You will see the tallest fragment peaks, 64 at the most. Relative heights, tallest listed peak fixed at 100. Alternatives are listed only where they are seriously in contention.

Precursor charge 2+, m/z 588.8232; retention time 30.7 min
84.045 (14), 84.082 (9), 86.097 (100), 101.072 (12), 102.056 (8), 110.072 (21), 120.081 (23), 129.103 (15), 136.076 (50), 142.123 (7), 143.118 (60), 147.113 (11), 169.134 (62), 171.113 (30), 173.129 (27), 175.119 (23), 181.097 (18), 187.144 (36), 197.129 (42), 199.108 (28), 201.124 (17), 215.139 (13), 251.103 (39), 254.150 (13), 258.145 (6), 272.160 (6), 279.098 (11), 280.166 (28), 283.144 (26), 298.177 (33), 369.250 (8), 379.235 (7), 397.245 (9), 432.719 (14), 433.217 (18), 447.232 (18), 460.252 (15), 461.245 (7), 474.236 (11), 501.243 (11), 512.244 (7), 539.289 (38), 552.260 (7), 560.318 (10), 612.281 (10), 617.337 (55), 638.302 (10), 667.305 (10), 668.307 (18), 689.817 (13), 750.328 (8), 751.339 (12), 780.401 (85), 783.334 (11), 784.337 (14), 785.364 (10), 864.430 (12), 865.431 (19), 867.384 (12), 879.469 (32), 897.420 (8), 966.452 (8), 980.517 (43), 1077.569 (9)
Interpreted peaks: y1 +R at 175.119 | y4 +GNT at 447.232 | y7 +YGI at 780.401 | y8 +V at 879.469 | y9 +T at 980.517 | y10 +P at 1077.569 | y10 2+ at 539.289 | b2 +VP at 197.129 | b3 +T at 298.177 | b4 +V at 397.245 | b3-H2O at 280.166 | b4-H2O at 379.235 | a2 at 169.134 | a4 at 369.250 | int GI-CO at 143.118 | int GI at 171.113 | int TV-CO at 173.129 | int PT-H2O at 181.097 | int PT at 199.108 | int TV at 201.124 | int PTVY at 461.245 | Imm-L/I at 86.097 | Imm-Y at 136.076
Peptide call: VPTVYGIGNTR - very high, 99%
Modifications: none | Monoisotopic mass: 1175.6299 Da | Precursor mass error: +1.7 ppm | Matched intensity: 57% | Cleavages seen: 6 of 10 | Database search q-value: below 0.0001 | Organism: Photorhabdus laumondii | Measured neutral mass: 1175.632 Da

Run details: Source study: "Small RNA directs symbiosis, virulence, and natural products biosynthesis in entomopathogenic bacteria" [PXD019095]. Material from Photorhabdus laumondii was analysed. Cleaved with trypsin. Instrument | Q Exactive.